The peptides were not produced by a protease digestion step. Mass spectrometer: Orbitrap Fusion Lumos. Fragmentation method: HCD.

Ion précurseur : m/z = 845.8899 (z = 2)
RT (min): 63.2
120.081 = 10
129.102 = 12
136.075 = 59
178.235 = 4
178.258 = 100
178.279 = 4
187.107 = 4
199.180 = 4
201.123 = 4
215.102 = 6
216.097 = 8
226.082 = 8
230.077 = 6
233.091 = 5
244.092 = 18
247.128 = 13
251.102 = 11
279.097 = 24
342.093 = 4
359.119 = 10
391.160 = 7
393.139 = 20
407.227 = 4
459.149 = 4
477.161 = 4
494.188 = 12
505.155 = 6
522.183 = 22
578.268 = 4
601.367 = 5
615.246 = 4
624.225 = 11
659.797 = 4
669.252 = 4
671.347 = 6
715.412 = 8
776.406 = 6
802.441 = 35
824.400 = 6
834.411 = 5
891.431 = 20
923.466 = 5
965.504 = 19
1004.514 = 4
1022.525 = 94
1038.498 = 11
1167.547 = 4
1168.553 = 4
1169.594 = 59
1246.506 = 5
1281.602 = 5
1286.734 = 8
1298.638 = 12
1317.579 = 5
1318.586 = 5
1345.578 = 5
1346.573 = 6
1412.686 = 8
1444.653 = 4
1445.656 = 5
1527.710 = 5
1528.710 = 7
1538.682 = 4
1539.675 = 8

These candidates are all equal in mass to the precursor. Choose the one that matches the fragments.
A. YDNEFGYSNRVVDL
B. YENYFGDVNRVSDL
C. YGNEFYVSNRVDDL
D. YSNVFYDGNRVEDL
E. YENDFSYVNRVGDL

A, that is, YDNEFGYSNRVVDL. Matched b and y fragment ions: 17 for A, 4 for B, 3 for C, 4 for D and 7 for E.

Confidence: secure
Fragment assignments: 247.128 y2; 601.367 y5; 715.412 y6; 802.441 y7; 965.504 y8; 1022.525 y9; 1169.594 y10; 1298.638 y11; 1412.686 y12; 1527.710 y13; 279.097 b2; 393.139 b3; 522.183 b4; 669.252 b5; 1246.506 b10; 1345.578 b11; 1444.653 b12; 1004.514 y9-18; 1281.602 y11-17; 505.155 b4-17; 615.246 b10-17(2+); 251.102 a2; 494.188 a4; 1317.579 a11; 187.107 internal VD-28; 215.102 internal VD; 216.097 internal NE-28; 226.082 internal NE-18; 230.077 internal DN; 244.092 internal NE; 359.119 internal DNE; 391.160 internal NEF; 120.081 imm F; 136.075 imm Y; 1318.586 a11 iso1; 1346.573 b11 iso1; 1445.656 b12 iso1; 1528.710 y13 iso1